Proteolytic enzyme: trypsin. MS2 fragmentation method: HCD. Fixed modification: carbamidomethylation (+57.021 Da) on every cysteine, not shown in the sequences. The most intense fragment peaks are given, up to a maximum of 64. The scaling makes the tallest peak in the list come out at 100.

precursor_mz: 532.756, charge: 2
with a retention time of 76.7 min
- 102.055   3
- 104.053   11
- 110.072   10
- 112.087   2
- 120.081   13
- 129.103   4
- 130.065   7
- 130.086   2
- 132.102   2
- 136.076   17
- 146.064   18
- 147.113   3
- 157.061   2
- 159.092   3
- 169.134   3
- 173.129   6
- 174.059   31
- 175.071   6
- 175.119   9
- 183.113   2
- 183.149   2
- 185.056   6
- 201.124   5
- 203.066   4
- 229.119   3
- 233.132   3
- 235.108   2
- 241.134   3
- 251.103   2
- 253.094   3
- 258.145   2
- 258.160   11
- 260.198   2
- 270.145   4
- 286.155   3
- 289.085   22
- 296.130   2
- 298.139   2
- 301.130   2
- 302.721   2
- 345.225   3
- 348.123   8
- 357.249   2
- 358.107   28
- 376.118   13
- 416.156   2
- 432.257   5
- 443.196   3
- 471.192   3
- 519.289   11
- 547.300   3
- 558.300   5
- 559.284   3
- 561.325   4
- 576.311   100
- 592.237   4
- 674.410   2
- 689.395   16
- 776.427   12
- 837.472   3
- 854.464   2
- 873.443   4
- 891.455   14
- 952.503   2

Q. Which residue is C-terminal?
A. R, that is, arginine.

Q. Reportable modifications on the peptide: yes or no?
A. Yes, namely acetylation on the N-terminus.

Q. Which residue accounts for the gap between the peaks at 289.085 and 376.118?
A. A difference of 87.033 is observed; it matches serine (S), residue mass 87.032.

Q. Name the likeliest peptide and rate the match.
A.
1. [Acetyl]-MDSIGSSGLR 99%

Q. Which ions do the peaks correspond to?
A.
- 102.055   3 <none>
- 104.053   11 <imm M>
- 110.072   10 <none>
- 112.087   2 <imm R-17>
- 120.081   13 <none>
- 129.103   4 <none>
- 130.065   7 <none>
- 130.086   2 <none>
- 132.102   2 <none>
- 136.076   17 <none>
- 146.064   18 <a1>
- 147.113   3 <none>
- 157.061   2 <internal SS-18>
- 159.092   3 <none>
- 169.134   3 <none>
- 173.129   6 <internal SI-28>
- 174.059   31 <b1>
- 175.071   6 <internal SS>
- 175.119   9 <y1>
- 183.113   2 <internal SI-18>
- 183.149   2 <none>
- 185.056   6 <internal DS-18>
- 201.124   5 <internal SI>
- 203.066   4 <internal DS>
- 229.119   3 <none>
- 233.132   3 <none>
- 235.108   2 <none>
- 241.134   3 <none>
- 251.103   2 <none>
- 253.094   3 <none>
- 258.145   2 <internal SIG>
- 258.160   11 <none>
- 260.198   2 <none>
- 270.145   4 <none>
- 286.155   3 <none>
- 289.085   22 <b2>
- 296.130   2 <none>
- 298.139   2 <none>
- 301.130   2 <none>
- 302.721   2 <none>
- 345.225   3 <y3>
- 348.123   8 <a3>
- 357.249   2 <none>
- 358.107   28 <b3-18>
- 376.118   13 <b3>
- 416.156   2 <none>
- 432.257   5 <y4>
- 443.196   3 <none>
- 471.192   3 <b4-18>
- 519.289   11 <y5>
- 547.300   3 <none>
- 558.300   5 <y6-18>
- 559.284   3 <y6-17>
- 561.325   4 <none>
- 576.311   100 <y6>
- 592.237   4 <none>
- 674.410   2 <none>
- 689.395   16 <y7>
- 776.427   12 <y8>
- 837.472   3 <none>
- 854.464   2 <none>
- 873.443   4 <y9-18>
- 891.455   14 <y9>
- 952.503   2 <none>
Apparently also in the isolation window: LDYITAEIK (2+), giving 147.113 -> y1; 229.119 -> b2; 260.198 -> y2; 561.325 -> y5; 674.410 -> y6; 837.472 -> y7; 952.503 -> y8